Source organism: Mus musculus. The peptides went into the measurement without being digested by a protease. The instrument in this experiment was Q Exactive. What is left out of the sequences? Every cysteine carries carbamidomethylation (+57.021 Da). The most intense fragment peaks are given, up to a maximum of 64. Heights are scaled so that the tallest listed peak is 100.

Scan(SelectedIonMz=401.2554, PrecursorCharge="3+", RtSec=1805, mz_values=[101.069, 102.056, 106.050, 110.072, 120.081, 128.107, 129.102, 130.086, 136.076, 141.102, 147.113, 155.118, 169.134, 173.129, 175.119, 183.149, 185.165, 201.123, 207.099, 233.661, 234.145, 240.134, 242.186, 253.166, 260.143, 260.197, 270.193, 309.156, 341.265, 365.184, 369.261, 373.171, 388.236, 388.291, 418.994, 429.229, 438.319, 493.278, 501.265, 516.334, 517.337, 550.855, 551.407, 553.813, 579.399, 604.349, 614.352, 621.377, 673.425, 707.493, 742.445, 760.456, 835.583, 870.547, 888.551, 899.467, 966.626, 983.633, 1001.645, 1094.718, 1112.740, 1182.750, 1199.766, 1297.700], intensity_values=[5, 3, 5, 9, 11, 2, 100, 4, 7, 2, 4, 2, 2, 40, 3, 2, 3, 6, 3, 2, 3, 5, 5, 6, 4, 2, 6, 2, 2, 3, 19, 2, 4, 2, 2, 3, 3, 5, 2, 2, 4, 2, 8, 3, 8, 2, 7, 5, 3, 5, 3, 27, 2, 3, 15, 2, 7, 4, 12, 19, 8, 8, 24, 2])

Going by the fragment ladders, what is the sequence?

Precursor m/z 401.2554, charge 3+, neutral mass 1200.744 Da.

y ladder from the C-terminus, baseline water + proton = 19.018:
y1 147.113: +128.095 = K
y2 260.197: +113.084 = L/I
y3 388.291: +128.094 = K
y4 517.337: +129.046 = E
y? 673.425: +156.088 = maybe R, or G + V; order not shown
y? 760.456: +87.031 = S
y? 888.551: +128.095 = K
y? 1001.645: +113.094 = L/I
Subtract the last y ion from the whole peptide (MH+): 200.11 = maybe L/I + S, or T + V; order not shown

So far the sequence reads (200.11 Da)LKS(156.088 Da)EKLK, with masses in place of the unread parts. Any L could be I.

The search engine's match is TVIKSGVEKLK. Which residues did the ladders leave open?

Gap 200.11 -> TV (200.116)
Gap 156.088 -> GV (156.090)
Calculated mass 1200.744 Da; observed 1200.744 Da.

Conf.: confident, 99%
Explained peaks:
ion	m/z
imm(E)	102.06
y1-H2O	129.10
y1-NH3	130.09
y1	147.11
a2	173.13
b2	201.12
y2-H2O	242.19
y2	260.20
int(SGVE)	373.17
y3	388.29
y4	517.34
y10++	550.86
y6	673.43
y7-H2O	742.45
y7	760.46
y8-H2O	870.55
y8	888.55
y9-H2O	983.63
y9	1001.65